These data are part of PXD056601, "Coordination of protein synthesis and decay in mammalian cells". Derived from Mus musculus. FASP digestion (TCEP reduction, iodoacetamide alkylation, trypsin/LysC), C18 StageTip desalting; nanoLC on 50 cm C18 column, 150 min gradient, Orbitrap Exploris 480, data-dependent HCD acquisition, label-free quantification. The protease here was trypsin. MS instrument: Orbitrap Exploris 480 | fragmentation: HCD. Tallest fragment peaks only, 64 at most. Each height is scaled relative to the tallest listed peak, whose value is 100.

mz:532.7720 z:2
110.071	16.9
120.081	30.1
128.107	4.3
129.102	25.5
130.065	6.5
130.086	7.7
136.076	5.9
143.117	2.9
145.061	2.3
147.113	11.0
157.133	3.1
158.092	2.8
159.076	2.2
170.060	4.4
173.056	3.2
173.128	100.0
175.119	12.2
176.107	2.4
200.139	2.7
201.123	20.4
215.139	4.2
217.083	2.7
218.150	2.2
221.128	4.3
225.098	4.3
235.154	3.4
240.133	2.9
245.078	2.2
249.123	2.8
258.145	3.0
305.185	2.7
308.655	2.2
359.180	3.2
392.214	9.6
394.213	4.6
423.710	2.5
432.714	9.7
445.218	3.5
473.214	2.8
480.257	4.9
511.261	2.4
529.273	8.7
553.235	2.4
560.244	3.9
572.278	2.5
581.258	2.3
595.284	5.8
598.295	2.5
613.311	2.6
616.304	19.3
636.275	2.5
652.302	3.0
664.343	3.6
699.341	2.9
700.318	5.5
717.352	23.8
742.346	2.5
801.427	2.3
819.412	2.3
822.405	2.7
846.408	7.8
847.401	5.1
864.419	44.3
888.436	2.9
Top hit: SIFTSHSSAK
Assignment confidence: 99%
Also possible: nothing close
Modified residues: none | Molecular formula: C46H73N13O16 | Monoisotopic mass: 1063.5298 Da | Bonds covered: 8 of 9 | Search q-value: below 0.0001 | Source protein: Replication termination factor 2 (Rtf2, Q99K95) | Residues: 281-290 | Protein's organism: Mus musculus | Precursor neutral mass: 1063.529 Da
Fragment annotation: 147.11 is y1 | 218.15 is y2 | 305.19 is y3 | 392.21 is y4 | 529.27 is y5 | 616.30 is y6 | 308.66 is y6²⁺ | 717.35 is y7 | 359.18 is y7²⁺ | 864.42 is y8 | 432.71 is y8²⁺ | 201.12 is b2 | 847.40 is b8 | 129.10 is y1-H2O | 130.09 is y1-NH3 | 200.14 is y2-H2O | 511.26 is y5-H2O | 598.30 is y6-H2O | 699.34 is y7-H2O | 846.41 is y8-H2O | 423.71 is y8-H2O²⁺ | 742.35 is b7-H2O | 173.13 is a2 | 159.08 is internal SA | 221.13 is internal FT-CO | 225.10 is internal SH | 249.12 is internal FT | 473.21 is internal FTSH | 110.07 is imm H | 120.08 is imm F